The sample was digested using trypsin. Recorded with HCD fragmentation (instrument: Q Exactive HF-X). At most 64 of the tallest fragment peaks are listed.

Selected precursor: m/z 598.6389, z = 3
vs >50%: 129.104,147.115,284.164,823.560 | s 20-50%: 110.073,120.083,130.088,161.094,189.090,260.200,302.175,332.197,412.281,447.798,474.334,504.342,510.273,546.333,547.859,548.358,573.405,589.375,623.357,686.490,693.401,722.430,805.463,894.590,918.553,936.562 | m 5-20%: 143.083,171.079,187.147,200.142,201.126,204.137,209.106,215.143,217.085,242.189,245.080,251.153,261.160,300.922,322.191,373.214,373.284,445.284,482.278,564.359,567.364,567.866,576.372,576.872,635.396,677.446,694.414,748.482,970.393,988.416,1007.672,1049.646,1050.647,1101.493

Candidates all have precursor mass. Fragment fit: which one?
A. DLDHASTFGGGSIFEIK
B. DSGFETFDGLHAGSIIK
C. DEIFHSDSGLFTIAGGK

Answer C: DEIFHSDSGLFTIAGGK. Matched b and y ions per candidate: 2 for A, 4 for B and 10 for C.

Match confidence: 99%
Identified fragments:
| m/z | ion |
|---|---|
| 147.115 | y1 |
| 129.104 | y1-H2O |
| 130.088 | y1-NH3 |
| 120.083 | F immonium |
| 546.333 | y6 |
| 693.401 | y7 |
| 332.197 | y4 |
| 110.073 | H immonium |
| 988.416 | b9 |
| 217.085 | a2 |
| 261.160 | y3 |
| 445.284 | y5 |
| 245.080 | b2 |
| 1101.493 | b10 |
| 204.137 | y2 |
Probable co-eluting peptide: TSLAHLVTLLK [z=2] - b2 189.090, y2 260.200, b3 302.175, b4 373.214, y3 373.284, y4 474.334, b5 510.273, y5 573.405, b6 623.357, y6 686.490, b7 722.430, y8 894.590, b9 936.562, y9 1007.672, b10 1049.646